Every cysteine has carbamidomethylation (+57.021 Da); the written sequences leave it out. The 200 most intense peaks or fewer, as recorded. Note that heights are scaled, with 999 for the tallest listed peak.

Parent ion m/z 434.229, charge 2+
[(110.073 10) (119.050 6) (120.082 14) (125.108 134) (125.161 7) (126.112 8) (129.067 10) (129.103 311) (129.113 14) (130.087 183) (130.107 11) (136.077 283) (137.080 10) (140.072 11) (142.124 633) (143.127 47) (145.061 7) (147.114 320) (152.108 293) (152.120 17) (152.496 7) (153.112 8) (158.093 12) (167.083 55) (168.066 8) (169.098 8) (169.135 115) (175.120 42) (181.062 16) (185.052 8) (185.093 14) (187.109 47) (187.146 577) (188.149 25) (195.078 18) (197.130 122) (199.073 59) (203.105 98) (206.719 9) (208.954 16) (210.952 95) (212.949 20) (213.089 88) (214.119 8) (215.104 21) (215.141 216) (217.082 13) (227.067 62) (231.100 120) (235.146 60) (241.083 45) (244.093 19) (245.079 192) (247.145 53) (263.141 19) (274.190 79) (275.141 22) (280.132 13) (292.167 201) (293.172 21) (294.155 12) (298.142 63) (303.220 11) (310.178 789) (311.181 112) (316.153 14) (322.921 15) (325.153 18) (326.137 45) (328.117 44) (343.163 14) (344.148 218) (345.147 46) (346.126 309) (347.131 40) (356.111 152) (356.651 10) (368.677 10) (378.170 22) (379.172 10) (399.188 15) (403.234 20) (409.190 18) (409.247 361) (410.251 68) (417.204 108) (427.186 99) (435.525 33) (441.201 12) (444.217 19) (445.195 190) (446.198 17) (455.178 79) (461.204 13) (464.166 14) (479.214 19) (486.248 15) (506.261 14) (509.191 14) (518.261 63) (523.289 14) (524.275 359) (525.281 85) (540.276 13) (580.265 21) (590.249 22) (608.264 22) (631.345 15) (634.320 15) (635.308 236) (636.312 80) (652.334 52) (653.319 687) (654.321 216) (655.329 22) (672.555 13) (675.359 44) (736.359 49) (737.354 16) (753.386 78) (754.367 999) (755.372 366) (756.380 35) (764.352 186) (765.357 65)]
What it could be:
- LTEN(deam)VYK 99%
Monoisotopic mass: 866.4385 Da
Intensity explained: 71%
Bond coverage: 6 of 6
Protein: BAR/IMD domain-containing adapter protein 2 (BAIAP2, Q9UQB8)
Protein positions: 12-18
Neutral mass: 866.443 Da
Peak annotations: y1-H2O 129.103, y1-NH3 130.087, y1-H2O iso1 130.107, Y immonium 136.077, Y immonium iso1 137.080, y1 147.114, internal-N(deam)V-CO 187.109, a2 187.146, a2 iso1 188.149, b2-H2O 197.130, internal-TE-CO 203.105, internal-TE-H2O 213.089, internal-N(deam)V 215.104, b2 215.141, internal-EN(deam)-CO 217.082, internal-EN(deam)-H2O 227.067, internal-TE 231.100, internal-VY-CO 235.146, internal-EN(deam) 245.079, internal-VY 263.141, y2-H2O 292.167, y2-H2O iso1 293.172, y2 310.178, y2 iso1 311.181, internal-EN(deam)V-H2O 326.137, internal-TEN(deam)-H2O 328.117, internal-EN(deam)V 344.148, internal-TEN(deam) 346.126, internal-TEN(deam) iso1 347.131, internal-N(deam)VY 378.170, internal-N(deam)VY iso1 379.172, y3 409.247, y3 iso1 410.251, b4-H2O 441.201, internal-TEN(deam)V 445.195, internal-TEN(deam)V iso1 446.198, y4-H2O 506.261, y4 524.275, y4 iso1 525.281, b5-H2O 540.276, y5-H2O 635.308, y5-H2O iso1 636.312, y5 653.319, y5 iso1 654.321, y5 iso2 655.329, y6-H2O 736.359, y6 754.367, y6 iso1 755.372, y6 iso2 756.380

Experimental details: The sample was sourced from Homo sapiens. Cleaved with trypsin. Fragment ions were generated by HCD.